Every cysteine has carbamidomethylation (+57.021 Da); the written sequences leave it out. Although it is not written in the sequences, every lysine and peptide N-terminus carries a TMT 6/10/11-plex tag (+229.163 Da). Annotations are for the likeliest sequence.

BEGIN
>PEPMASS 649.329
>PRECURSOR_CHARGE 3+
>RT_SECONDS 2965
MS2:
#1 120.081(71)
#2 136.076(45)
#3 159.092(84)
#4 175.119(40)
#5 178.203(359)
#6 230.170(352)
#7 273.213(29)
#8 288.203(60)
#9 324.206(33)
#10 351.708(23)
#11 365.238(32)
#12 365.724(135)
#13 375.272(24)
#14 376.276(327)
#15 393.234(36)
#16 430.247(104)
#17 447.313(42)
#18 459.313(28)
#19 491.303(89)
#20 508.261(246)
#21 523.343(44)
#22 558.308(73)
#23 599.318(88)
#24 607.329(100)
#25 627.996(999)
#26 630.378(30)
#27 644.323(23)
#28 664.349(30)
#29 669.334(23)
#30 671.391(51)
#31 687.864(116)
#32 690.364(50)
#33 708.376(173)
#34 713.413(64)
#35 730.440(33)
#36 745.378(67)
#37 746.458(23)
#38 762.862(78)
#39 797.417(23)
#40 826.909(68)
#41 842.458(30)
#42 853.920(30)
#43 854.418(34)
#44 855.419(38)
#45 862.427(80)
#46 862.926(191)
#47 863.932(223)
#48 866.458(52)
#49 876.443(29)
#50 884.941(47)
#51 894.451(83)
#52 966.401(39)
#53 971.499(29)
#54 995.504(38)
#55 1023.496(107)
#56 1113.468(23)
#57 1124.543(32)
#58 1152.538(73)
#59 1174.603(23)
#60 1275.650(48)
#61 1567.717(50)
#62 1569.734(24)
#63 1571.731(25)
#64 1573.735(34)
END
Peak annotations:
376.276	y1 +K
491.303	y2 +D
324.206	y3++ +R
393.234	b1 +Y
508.261	b2 +D
607.329	b3 +V
708.376	b4 +T
894.451	b5 +W
1023.496	b6 +E
1152.538	b7 +E
630.378	y3-NH3
730.440	y4-CH4SO
1174.603	y7-CH4SO
1275.650	y8-CH4SO
690.364	b4-H2O
876.443	b5-H2O
365.238	a1
866.458	a5
995.504	a6
1124.543	a7
627.996	prec-CH4SO+++
136.076	immonium Y
159.092	immonium W
230.170	whole tag
First choice: YDVTWEEM(ox)RDK
How sure: secure, 99%
PTMs: oxidation on M8 | Molecular formula: C80[13C]8H134N18[15N]2O27S | Monoisotopic mass: 1944.9657 Da | Share of listed intensity explained: 55% | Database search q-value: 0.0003 | Organism: Mus musculus | Order not fixed by the main ion series: none

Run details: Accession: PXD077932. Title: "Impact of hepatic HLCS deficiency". The biological source of the sample is Mus musculus. Recorded for this sample: run type: fraction series; material: liver; genotype: Hlcs floxed; time: 24 h fasted; tmt mix: eGFP-injected control and iCre-injected Hlcs liver knockout; fraction: 16. The protease here was trypsin. Tandem mass spectra were obtained on Orbitrap Fusion Lumos by means of HCD fragmentation.